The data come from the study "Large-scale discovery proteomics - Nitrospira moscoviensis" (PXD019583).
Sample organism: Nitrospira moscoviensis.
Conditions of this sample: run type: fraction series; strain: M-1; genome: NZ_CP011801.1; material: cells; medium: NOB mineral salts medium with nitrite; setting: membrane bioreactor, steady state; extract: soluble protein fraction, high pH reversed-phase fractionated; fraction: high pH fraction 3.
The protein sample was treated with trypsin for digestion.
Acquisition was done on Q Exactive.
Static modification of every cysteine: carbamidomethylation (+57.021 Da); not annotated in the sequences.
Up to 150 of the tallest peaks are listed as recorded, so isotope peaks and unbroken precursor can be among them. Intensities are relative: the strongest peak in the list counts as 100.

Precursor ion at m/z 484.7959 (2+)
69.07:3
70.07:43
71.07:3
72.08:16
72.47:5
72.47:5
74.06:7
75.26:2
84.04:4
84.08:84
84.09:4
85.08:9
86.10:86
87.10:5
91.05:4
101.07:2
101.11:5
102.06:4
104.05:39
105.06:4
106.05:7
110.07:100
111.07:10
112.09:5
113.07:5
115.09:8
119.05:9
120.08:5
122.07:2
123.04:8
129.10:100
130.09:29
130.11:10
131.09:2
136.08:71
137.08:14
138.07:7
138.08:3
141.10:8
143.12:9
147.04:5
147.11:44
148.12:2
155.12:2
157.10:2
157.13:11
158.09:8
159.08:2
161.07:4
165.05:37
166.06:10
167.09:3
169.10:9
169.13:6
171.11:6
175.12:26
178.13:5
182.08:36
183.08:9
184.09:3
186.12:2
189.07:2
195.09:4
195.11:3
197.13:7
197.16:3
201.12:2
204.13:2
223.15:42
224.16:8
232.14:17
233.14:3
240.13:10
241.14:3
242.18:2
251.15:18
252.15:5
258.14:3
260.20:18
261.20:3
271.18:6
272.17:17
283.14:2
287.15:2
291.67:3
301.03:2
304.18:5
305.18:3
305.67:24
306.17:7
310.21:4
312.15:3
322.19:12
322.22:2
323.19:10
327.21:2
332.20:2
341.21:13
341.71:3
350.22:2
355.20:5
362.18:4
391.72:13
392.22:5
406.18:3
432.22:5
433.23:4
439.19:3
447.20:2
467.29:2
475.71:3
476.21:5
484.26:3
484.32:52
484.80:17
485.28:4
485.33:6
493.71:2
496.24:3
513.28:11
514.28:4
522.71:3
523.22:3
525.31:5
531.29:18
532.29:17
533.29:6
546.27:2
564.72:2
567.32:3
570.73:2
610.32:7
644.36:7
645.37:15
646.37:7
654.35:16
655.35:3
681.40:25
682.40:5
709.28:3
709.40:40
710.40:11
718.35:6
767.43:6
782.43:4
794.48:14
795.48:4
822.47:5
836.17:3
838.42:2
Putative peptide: GLRGEPVIK
Reliability: 98%
PTMs: none
Theoretical neutral mass: 967.5815 Da
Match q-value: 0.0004
Source protein: Polymerase nucleotidyl transferase domain-containing protein (NITMOv2_0578, A0A0K2G834)
Position in protein: 4-12
Organism: Nitrospira moscoviensis
Residues whose order the peaks leave open: G1-L2, G4-E5
Assigned peaks: 70.07 (immonium P); 71.07 (immonium P 13C); 72.08 (immonium V); 84.04 (immonium E-H2O); 84.08 (immonium K-NH3); 85.08 (immonium K-NH3 13C); 86.10 (immonium L/I); 87.10 (immonium L/I 13C); 101.11 (immonium K); 102.06 (immonium E); 112.09 (immonium R-NH3); 129.10 (y1-H2O); 130.09 (y1-NH3); 130.11 (y1-H2O 13C); 131.09 (y1-NH3 13C); 143.12 (a2); 147.11 (y1); 148.12 (y1 13C); 171.11 (b2); 242.18 (y2-H2O); 260.20 (y2); 261.20 (y2 13C); 305.67 (b6²⁺); 306.17 (b6²⁺ 13C); 310.21 (int(PVI)); 327.21 (b3); 355.20 (b7²⁺); 484.80 (parent²⁺); 485.28 (a5); 496.24 (b5-NH3); 513.28 (b5); 514.28 (b5 13C); 610.32 (b6); 681.40 (a7); 682.40 (a7 13C); 709.40 (b7); 710.40 (b7 13C); 794.48 (a8); 822.47 (b8)